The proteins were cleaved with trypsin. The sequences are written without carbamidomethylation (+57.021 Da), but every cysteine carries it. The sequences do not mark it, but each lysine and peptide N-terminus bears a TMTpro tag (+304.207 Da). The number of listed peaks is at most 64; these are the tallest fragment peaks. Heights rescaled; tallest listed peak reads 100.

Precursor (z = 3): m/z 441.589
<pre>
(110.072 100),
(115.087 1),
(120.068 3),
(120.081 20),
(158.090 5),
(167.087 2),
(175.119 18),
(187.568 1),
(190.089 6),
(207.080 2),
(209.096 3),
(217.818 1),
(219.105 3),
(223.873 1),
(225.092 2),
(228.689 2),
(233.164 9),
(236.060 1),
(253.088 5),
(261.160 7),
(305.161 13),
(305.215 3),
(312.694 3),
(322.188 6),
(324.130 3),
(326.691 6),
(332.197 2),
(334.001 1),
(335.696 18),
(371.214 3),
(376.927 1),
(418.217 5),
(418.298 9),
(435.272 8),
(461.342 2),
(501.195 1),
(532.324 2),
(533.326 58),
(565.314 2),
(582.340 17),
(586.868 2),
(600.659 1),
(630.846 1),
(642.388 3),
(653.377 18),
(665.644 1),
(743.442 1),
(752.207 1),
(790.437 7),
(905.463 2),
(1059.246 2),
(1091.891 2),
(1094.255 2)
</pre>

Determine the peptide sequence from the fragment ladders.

Taking the precursor at m/z 441.589 with its charge of 3+, we get a neutral mass of 1321.745 Da.

From a start of water plus a proton (19.018), the y ions read from the C-terminal end:
y1 175.119: +156.101 = R
y2 322.188: +147.069 = F
y3 435.272: +113.084 = L/I
y4 582.340: +147.068 = F
y5 653.377: +71.037 = A
y6 790.437: +137.060 = H
y7 905.463: +115.026 = D
The whole peptide (MH+) lies 417.29 above the last y ion, matching L/I with the terminal +304.21

b series, N-terminal residue first, counted from a proton (1.007):
b1 418.298: +417.291 = L/I with the terminal +304.21
b2 533.326: +115.028 = D

The matching sequence is LDHAFLFR, which has a calculated mass of 1321.747 Da. The masses do not tell L from I, so that choice is not read from the ladders.

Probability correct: 0.99
Ions assigned:
y1 175.119
y2 322.188
y3 435.272
y4 582.340
y5 653.377
y6 790.437
y7 905.463
b1 418.298
b2 533.326
b3^2 335.696
b4^2 371.214
y1-NH3 158.090
y2-NH3 305.161
y4-NH3 565.314
b3-H2O^2 326.691
a3 642.388
internal FL-CO 233.164
internal FL 261.160
internal DHA 324.130
internal AFL 332.197
H immonium 110.072
F immonium 120.081
intact tag 305.215